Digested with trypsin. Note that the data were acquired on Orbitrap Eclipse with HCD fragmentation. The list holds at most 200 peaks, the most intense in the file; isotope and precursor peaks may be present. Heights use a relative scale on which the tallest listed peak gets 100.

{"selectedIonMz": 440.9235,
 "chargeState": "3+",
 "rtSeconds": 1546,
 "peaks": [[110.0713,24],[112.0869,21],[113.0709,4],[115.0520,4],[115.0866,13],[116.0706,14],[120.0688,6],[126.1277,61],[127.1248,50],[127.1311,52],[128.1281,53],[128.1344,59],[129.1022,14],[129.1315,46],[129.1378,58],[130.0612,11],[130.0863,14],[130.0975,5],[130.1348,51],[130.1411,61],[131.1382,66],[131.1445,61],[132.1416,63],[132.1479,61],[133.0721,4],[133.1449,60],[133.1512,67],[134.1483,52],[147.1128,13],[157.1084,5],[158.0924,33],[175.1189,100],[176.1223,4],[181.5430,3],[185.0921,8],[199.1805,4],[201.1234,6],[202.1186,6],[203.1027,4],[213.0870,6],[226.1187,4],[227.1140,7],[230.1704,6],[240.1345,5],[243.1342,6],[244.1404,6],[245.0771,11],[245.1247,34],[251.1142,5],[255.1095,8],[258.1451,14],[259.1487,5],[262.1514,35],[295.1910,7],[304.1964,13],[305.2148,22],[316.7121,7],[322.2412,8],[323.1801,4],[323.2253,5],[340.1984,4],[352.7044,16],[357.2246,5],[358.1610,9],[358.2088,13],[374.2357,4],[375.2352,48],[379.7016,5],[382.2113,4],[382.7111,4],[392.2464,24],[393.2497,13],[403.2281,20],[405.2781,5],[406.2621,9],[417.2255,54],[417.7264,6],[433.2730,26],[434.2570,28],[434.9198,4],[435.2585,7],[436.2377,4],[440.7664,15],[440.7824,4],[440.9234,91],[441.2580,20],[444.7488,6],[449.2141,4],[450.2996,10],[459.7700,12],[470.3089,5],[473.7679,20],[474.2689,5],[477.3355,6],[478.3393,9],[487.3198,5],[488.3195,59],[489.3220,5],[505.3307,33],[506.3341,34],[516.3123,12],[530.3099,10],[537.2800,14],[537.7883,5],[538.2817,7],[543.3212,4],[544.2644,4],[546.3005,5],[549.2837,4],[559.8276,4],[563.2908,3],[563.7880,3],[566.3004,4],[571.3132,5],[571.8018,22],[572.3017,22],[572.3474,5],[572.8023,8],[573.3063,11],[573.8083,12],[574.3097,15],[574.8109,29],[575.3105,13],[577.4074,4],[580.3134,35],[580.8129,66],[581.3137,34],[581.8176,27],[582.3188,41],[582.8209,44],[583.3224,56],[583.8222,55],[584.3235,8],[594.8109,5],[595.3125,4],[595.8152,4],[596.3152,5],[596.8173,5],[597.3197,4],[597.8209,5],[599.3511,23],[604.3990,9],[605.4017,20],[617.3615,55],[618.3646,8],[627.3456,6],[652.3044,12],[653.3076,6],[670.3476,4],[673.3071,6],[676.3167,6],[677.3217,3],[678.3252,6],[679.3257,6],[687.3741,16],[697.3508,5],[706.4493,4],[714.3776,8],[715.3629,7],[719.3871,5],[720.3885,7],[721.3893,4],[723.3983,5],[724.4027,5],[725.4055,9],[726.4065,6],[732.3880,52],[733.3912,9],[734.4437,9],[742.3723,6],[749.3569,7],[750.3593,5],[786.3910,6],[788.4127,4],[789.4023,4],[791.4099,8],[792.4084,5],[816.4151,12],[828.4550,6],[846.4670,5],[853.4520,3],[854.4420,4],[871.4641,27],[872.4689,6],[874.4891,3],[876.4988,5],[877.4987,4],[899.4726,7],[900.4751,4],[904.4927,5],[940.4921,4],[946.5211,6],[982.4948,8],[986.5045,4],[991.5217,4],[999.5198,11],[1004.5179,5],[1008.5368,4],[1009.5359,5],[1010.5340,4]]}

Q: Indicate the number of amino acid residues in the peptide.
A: A total of 8 residues.

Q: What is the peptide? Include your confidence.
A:
#1 [TMTpro]-QRDELLSR (prob. 99%)

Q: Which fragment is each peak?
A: 112.0869: immonium R-NH3, 126.1277: reporter, 127.1248: reporter, 127.1311: reporter, 128.1281: reporter, 128.1344: reporter, 129.1315: reporter, 129.1378: reporter, 130.1348: reporter, 130.1411: reporter, 131.1382: reporter, 131.1445: reporter, 132.1416: reporter, 132.1479: reporter, 133.1449: reporter, 133.1512: reporter, 134.1483: reporter, 157.1084: y_1-H2O, 158.0924: y_1-NH3, 175.1189: y_1, 176.1223: y_1 isotope, 201.1234: internal LS, 243.1342: internal EL, 244.1404: y_2-H2O, 245.0771: internal DE, 245.1247: y_2-NH3, 262.1514: y_2, 295.1910: b_2++, 305.2148: intact tag, 352.7044: b_3++, 357.2246: y_3-H2O, 358.1610: internal DEL, 358.2088: y_3-NH3, 375.2352: y_3, 405.2781: a_1, 417.2255: b_4++, 417.7264: b_4++ isotope, 433.2730: b_1, 434.9198: prec-H2O+++, 436.2377: y_7-NH3++, 440.9234: prec+++, 441.2580: prec+++ isotope, 444.7488: y_7++, 470.3089: y_4-H2O, 473.7679: b_5++, 474.2689: b_5++ isotope, 488.3195: y_4, 489.3220: y_4 isotope, 530.3099: b_6++, 572.3474: b_2-NH3, 599.3511: y_5-H2O, 617.3615: y_5, 618.3646: y_5 isotope, 687.3741: b_3-NH3, 714.3776: y_6-H2O, 715.3629: y_6-NH3, 732.3880: y_6, 733.3912: y_6 isotope, 816.4151: b_4-NH3, 871.4641: y_7-NH3, 872.4689: y_7-NH3 isotope, 946.5211: b_5

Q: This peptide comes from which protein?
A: Golgi SNAP receptor complex member 2 (Gosr2, O35166), residues 100 to 107.

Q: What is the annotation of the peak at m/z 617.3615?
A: m/z 617.3615 = y_5; the last 5 residues (ELLSR), charge 1+.

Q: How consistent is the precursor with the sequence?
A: Using the theoretical m/z of 440.9233, one obtains an error of +0.4 ppm.

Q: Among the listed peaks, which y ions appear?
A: y1, y2, y3, y4, y5, y6 and y7.